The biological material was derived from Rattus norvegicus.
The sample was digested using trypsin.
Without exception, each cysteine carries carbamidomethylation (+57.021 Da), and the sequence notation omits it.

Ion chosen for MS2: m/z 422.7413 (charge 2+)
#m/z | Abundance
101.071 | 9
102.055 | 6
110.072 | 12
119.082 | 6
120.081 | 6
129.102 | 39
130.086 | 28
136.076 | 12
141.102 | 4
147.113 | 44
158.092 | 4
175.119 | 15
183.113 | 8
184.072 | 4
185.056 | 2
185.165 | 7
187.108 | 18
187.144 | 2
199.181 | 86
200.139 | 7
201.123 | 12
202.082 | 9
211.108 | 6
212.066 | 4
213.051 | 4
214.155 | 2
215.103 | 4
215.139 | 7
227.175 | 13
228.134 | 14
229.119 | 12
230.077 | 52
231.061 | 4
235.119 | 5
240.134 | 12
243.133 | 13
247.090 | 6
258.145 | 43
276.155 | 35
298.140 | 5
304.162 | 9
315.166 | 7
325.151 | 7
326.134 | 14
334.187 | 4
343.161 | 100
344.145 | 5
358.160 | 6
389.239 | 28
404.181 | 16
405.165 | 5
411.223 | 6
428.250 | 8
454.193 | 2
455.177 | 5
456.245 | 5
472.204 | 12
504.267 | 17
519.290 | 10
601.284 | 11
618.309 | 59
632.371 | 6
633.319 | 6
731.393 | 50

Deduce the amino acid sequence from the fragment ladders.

The precursor at m/z 422.7413 with charge 2+ has a neutral mass of 843.468 Da.

Stepping through the y ions from the C-terminus, beginning from water plus a proton (19.018):
y1 147.113: +128.095 = K
y2 276.155: +129.042 = E
y3 389.239: +113.084 = L/I
y4 504.267: +115.028 = D
y5 618.309: +114.042 = N
y6 731.393: +113.084 = L/I
From the final y ion to the whole peptide (MH+): 113.08 = L/I

b series | from N-terminus | start H+ (1.007):
b2 227.175: +226.168 = a mass that would fit L/I + L/I
b4 456.245: +229.070 = a gap that could be D + N
Subtracting water and the last b ion from MH+: 370.22 = an unresolved gap

The peptide in the match is ILNDLEK, at 843.470 Da by calculation. The masses do not tell L from I, so that choice is not read from the ladders.

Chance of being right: 0.99
Labelled peaks: immonium E at 102.055; y1-H2O+ at 129.102; y1-NH3+ at 130.086; y1+ at 147.113; a2+ at 199.181; LN-CO internal at 200.139; DL-CO internal at 201.123; ND-CO internal at 202.082; LE-CO internal at 215.139; b2+ at 227.175; LN internal at 228.134; DL internal at 229.119; ND internal at 230.077; LE internal at 243.133; y2-H2O+ at 258.145; y2+ at 276.155; LND internal at 343.161; DLE internal at 358.160; y3+ at 389.239; a4+ at 428.250; b4+ at 456.245; NDLE internal at 472.204; y4+ at 504.267; y5-NH3+ at 601.284; y5+ at 618.309; y6+ at 731.393